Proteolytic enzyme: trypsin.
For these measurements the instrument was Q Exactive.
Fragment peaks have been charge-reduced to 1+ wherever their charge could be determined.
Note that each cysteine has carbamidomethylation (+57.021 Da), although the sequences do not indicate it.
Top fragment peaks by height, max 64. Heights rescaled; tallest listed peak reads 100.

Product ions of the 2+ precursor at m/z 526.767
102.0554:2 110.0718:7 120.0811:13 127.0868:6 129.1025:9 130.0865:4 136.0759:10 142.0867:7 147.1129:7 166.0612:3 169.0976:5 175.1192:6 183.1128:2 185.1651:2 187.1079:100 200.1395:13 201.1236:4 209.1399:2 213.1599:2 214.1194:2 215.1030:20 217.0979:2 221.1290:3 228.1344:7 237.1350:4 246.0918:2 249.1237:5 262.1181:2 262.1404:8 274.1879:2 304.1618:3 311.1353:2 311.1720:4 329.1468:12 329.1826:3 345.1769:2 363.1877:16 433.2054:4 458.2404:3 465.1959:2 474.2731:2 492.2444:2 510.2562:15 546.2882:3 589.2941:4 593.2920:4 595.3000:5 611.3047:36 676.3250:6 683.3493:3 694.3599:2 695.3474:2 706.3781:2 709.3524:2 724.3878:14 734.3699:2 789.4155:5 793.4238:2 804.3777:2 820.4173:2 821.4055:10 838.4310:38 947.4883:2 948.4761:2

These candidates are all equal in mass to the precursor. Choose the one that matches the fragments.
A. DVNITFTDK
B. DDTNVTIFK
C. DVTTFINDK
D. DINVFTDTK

A

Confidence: secure
Ion assignments: imm F at 120.0811, y1-H2O+ at 129.1025, y1-NH3+ at 130.0865, y1+ at 147.1129, a2+ at 187.1079, int(NI-CO) at 200.1395, int(VN) at 214.1194, b2+ at 215.1030, int(TF-CO) at 221.1290, int(NI) at 228.1344, int(TF) at 249.1237, y2+ at 262.1404, b3-H2O+ at 311.1353, int(NIT-H2O) at 311.1720, b3+ at 329.1468, int(NIT) at 329.1826, y3-H2O+ at 345.1769, y3+ at 363.1877, int(TFTD) at 465.1959, y4-H2O+ at 492.2444, y4+ at 510.2562, y5-H2O+ at 593.2920, y5+ at 611.3047, y6-H2O+ at 706.3781, y6+ at 724.3878, y7-H2O+ at 820.4173, y7-NH3+ at 821.4055, y7+ at 838.4310